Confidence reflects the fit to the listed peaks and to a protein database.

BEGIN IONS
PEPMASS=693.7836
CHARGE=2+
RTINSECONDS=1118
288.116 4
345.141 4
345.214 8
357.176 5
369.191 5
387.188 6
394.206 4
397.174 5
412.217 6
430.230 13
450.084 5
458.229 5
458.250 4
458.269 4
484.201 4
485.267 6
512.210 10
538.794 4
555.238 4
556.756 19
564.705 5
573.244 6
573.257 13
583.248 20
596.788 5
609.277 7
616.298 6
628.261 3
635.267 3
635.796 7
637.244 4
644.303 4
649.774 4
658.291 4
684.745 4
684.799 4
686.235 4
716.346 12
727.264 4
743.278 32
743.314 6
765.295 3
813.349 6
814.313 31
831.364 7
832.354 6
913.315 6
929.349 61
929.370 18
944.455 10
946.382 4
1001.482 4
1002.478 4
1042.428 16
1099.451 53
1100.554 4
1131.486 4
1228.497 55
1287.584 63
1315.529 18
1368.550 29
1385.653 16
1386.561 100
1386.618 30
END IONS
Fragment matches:
288.116: b3
345.141: b4
345.214: y3
357.176: int GLDA
387.188: int SEGL
430.230: a5
458.229: b5
485.267: y5-H3PO4
512.210: y4
555.238: b6-H2O
573.257: b6
583.248: y5
609.277: y12-H3PO4^2+
716.346: y7-H3PO4
743.278: y6
814.313: y7
831.364: y8-H3PO4
929.349: y8
944.455: y9-H3PO4
1001.482: y10-H3PO4
1002.478: y10-H3PO4 isotope
1042.428: y9
1099.451: y10
1228.497: y11
1315.529: y12
1386.561: p
Leading candidate: ASEGLDAC(cam)AS(ph)PTK
Assignment confidence: almost certain, 98%
Modified residues: carbamidomethylation on C8 and phosphorylation on S10; Chemical formula: C52H88N15O25PS; Precursor error: -0.6 ppm; Intensity explained: 61%; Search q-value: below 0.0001; Protein: Zinc finger protein 516 (ZNF516, Q92618); Order taken from the database: P11-K13

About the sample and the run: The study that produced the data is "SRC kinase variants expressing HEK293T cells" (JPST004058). The sample analysed here came from Homo sapiens. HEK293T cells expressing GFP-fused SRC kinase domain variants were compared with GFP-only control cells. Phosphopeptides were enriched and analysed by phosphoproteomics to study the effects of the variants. Sample conditions: strain: HEK293T; material: cell lysate; extract: TiO2 phosphopeptide enrichment. Proteins were cut into peptides with trypsin.